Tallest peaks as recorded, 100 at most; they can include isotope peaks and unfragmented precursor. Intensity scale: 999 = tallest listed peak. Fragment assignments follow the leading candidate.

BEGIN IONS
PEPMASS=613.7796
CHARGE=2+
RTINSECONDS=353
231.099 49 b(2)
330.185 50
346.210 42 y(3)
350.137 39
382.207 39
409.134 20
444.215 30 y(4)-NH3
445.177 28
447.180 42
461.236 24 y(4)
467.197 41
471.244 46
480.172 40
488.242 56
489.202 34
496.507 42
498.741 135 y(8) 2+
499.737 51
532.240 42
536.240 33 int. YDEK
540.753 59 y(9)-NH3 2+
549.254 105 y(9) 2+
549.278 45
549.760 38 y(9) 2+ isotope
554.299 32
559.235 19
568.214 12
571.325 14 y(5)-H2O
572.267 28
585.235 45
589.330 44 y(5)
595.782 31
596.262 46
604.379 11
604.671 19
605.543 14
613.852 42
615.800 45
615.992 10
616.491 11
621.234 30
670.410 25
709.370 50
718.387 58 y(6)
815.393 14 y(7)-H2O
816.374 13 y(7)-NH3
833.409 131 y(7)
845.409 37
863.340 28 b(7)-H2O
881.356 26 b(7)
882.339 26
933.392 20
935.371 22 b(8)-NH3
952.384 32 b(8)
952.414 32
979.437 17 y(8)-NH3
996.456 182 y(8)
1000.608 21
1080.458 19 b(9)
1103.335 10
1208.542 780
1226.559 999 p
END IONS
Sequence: ETYDEKDAQK, confident
Mods: none; Chemical formula: C51H79N13O22; Calculated mass: 1225.5463 Da; Mass error: -1.3 ppm; Bonds covered: 9 of 9; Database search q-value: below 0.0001; Protein match: HIT domain-containing protein (BruAb1_0035, Q57FX9); Protein's organism: Brucella abortus; Measured neutral mass: 1225.545 Da

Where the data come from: The sample material stems from Brucella abortus. The sample: material: cell lysate; extract: Strep-tag affinity pull-down of MpcA (MagStrep XT beads). The sample was digested using trypsin. Spectrometer: timsTOF Pro.